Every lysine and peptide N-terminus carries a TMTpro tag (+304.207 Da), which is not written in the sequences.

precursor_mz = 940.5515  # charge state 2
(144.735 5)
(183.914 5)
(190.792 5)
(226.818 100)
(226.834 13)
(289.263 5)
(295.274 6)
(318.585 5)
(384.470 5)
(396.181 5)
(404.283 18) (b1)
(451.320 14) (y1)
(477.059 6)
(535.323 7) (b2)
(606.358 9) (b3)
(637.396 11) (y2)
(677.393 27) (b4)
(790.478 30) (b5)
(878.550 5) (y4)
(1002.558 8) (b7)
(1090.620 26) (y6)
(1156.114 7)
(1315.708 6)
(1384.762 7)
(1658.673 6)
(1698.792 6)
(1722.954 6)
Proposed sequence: VMAALPDIQWK
P(correct): 0.99
Modifications: only the fixed ones
Formula: C75[13C]14H144N16[15N]4O21S
Mass error: -0.1 ppm
Share of listed intensity explained: 44%
Species: Bdellovibrio bacteriovorus
Neutral mass: 1879.088 Da

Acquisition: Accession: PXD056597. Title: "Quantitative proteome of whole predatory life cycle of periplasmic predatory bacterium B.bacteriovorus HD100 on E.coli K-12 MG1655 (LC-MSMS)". Origin (species): Bdellovibrio bacteriovorus HD100. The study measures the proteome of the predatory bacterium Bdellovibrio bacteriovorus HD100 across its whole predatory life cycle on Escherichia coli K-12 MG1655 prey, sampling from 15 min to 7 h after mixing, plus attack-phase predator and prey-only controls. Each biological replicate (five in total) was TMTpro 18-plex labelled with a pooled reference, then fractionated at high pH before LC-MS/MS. The protein sample was treated with trypsin for digestion. The experiment used Orbitrap Fusion Lumos as its mass spectrometer.